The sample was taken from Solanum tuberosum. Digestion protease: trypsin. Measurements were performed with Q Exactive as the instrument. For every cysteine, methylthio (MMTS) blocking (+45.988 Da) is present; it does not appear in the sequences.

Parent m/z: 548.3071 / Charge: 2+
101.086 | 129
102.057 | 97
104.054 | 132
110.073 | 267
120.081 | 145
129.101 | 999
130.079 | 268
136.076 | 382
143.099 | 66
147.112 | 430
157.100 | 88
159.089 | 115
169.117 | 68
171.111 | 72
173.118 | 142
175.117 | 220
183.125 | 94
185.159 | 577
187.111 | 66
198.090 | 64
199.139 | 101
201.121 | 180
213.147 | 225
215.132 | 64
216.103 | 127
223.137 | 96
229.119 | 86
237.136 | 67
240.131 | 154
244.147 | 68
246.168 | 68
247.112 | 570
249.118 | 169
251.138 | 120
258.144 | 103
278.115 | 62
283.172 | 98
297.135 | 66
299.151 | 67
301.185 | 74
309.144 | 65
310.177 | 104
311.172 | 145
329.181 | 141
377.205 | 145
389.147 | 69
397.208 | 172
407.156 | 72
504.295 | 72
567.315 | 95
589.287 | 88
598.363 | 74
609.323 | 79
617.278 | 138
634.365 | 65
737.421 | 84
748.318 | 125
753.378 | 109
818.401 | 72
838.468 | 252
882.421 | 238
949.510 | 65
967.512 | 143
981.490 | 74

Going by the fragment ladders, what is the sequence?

Charge 2+ and m/z 548.3071 put the neutral mass of the precursor at 1094.600 Da.

y ions in order from the C-terminus, measured from water plus a proton (19.018):
y1 147.112: +128.094 = K
y2 310.177: +163.065 = Y
y3 397.208: +87.031 = S
y5 567.315: +170.107 = tentatively A + V, or G + L/I, order unknown
y7 737.421: +170.106 = tentatively A + V, or G + L/I, order unknown
y8 838.468: +101.047 = T
y9 967.512: +129.044 = E
MH+ - last y ion: 128.09 = K

From these steps alone: KET[gap 170.106][gap 170.107]SYK.

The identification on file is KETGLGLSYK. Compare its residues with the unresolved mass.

The gap of 170.106 is GL, calculated 170.106.
The gap of 170.107 is GL, calculated 170.106.
Calculated mass 1094.597 Da; observed 1094.600 Da.

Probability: 0.99
Peaks accounted for: y1-H2O at 129.101 | imm. Y at 136.076 | y1 at 147.112 | b2-H2O at 240.131 | b2 at 258.144 | y2 at 310.177 | int. TGLG at 329.181 | y3 at 397.208 | y5 at 567.315 | y7 at 737.421 | y8 at 838.468 | y9 at 967.512